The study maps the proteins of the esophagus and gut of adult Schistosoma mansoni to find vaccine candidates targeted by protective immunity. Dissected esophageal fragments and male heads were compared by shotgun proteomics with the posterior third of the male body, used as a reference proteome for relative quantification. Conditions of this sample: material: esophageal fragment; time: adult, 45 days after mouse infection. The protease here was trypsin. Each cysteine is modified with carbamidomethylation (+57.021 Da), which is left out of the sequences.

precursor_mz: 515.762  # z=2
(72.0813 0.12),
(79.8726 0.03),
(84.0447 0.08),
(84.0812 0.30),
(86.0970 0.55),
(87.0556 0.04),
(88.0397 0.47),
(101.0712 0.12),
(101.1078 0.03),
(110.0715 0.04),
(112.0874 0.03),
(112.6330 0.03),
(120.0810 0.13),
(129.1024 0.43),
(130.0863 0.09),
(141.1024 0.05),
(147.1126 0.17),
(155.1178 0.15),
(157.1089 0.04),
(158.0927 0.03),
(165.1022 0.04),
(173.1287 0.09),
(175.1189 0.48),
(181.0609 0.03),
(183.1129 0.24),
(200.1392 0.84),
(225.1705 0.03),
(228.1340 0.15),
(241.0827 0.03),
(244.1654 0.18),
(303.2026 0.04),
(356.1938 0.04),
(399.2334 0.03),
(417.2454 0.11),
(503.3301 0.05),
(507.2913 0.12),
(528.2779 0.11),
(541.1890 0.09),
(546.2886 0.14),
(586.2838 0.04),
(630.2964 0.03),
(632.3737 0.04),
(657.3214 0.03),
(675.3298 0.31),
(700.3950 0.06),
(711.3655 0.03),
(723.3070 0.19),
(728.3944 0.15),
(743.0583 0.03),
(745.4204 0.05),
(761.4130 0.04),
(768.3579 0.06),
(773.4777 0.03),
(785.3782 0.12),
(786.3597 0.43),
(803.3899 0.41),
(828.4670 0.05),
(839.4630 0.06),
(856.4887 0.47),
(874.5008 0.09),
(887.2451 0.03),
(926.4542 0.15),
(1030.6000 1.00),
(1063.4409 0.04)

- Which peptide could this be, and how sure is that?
    NLQEENGVK (99%)

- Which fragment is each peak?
  imm V (72.08), imm E-H2O (84.04), imm K-NH3 (84.08), imm L/I (86.10), a1+ (87.06), imm Q (101.07), imm K (101.11), y1-H2O+ (129.10), y1-NH3+ (130.09), y1+ (147.11), a2+ (200.14), b2+ (228.13), y3+ (303.20), b3+ (356.19), y4+ (417.25), y5-H2O+ (528.28), y5+ (546.29), y6-H2O+ (657.32), y6+ (675.33), y7-H2O+ (785.38), y7-NH3+ (786.36), y7+ (803.39)
Apparently also in the isolation window: RLEESLKR/2 at m/z 515.80, with y1+ (175.12), b3+ (399.23), y4+ (503.33), y5+ (632.37), b6+ (728.39), y6+ (761.41), b7+ (856.49), y7+ (874.50)